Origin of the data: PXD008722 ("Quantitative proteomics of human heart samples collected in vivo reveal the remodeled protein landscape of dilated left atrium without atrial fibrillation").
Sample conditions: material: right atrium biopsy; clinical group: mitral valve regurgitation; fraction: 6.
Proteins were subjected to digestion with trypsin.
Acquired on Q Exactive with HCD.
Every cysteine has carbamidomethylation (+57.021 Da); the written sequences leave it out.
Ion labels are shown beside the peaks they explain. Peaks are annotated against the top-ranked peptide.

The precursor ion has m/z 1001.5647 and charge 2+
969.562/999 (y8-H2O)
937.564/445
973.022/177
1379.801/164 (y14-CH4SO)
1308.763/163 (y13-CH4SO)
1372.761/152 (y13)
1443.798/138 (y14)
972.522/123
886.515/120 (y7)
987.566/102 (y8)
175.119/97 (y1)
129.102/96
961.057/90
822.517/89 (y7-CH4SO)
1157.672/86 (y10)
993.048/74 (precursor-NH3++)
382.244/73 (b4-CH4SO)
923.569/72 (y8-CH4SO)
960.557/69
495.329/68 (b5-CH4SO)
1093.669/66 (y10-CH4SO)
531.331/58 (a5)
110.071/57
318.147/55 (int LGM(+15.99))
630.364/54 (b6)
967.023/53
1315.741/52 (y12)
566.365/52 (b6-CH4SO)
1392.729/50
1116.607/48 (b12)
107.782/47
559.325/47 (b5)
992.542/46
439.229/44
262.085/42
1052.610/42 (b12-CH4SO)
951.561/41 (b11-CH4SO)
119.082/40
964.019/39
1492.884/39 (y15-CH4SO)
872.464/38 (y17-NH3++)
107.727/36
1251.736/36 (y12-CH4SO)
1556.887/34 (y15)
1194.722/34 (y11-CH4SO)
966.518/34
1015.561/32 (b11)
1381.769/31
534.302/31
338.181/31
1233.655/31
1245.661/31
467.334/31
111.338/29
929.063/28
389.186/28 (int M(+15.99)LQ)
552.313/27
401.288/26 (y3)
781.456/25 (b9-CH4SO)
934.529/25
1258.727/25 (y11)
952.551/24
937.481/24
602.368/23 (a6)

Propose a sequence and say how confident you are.
KLGM(+15.99)IAGGTGITPM(+15.99)LQLIR 99%

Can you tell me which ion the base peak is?
The peak at m/z 969.562 belongs to y8-H2O, i.e. the last 8 residues (TPMLQLIR), charge 1+ after loss of water.

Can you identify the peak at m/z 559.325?
You are looking at b5 at m/z 559.325, which corresponds to the first 5 residues (KLGMI), charge 1+.

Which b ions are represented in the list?
b5, b6, b11 and b12.

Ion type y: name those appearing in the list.
y1, y3, y7, y8, y10, y11, y12, y13, y14 and y15.